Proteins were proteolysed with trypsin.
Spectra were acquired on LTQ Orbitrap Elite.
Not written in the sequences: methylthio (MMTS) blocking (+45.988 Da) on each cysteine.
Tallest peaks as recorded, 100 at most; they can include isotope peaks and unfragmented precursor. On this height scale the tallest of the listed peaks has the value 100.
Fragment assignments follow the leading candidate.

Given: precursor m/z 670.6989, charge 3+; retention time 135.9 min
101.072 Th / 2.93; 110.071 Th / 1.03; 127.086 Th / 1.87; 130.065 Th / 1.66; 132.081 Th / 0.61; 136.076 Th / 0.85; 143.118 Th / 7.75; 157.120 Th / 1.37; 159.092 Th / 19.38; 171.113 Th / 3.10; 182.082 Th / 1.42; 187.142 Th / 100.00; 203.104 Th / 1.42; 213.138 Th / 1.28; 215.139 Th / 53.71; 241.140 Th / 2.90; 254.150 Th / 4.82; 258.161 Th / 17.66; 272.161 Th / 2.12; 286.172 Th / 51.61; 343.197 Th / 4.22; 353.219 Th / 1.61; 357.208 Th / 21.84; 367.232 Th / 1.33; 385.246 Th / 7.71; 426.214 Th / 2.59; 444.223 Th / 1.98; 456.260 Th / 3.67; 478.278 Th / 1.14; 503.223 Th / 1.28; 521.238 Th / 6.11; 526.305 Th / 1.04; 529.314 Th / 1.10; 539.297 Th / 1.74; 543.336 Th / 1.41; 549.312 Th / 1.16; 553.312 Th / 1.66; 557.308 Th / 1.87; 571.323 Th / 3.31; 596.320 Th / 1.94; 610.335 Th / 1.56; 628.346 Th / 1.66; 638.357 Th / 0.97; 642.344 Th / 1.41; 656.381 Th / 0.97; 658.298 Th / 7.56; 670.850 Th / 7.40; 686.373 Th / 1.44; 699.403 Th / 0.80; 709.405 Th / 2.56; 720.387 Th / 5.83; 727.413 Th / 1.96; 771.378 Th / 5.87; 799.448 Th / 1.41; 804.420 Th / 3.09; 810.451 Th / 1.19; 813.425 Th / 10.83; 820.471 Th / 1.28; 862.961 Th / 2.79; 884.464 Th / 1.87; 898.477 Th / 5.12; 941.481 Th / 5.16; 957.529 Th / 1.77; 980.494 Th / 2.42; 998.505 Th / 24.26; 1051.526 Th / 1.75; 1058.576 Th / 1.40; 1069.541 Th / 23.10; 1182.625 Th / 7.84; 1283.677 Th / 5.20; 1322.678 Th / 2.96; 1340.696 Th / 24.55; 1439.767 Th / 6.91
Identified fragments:
y1 +Y	182.082
y4 +HTT	521.238
y5 +H	658.298
y6 +L	771.378
y7 +I	884.464
y8 +G	941.481
y9 +G	998.505
y10 +A	1069.541
y11 +L	1182.625
y12 +T	1283.677
y12++	642.344
y13 +G	1340.696
y14 +V	1439.767
y14++	720.387
y15++ +W	813.425
y16++ +V	862.961
y17++ +A	898.477
b2 +TL	215.139
b4 +AV	385.246
b5 +W	571.323
b7 +VG	727.413
y4-H2O	503.223
y9-H2O	980.494
y10-H2O	1051.526
y13-H2O	1322.678
y15-H2O++	804.420
b4-H2O	367.232
b5-H2O	553.312
b7-H2O	709.405
b8-H2O	810.451
a2	187.142
internal-AV-CO	143.118
internal-AV	171.113
internal-TT	203.104
internal-GTL-H2O	254.150
internal-GTL	272.161
internal-GTLA	343.197
internal-WVGT	444.223
internal-AVWV	456.260
immonium H	110.071
immonium Y	136.076
immonium W	159.092
Ranking:
- TLAVWVGTLAGGILHHTTY: tentative, 50%
- TLAVWVGTIAGGILHHTTY: tentative, 50%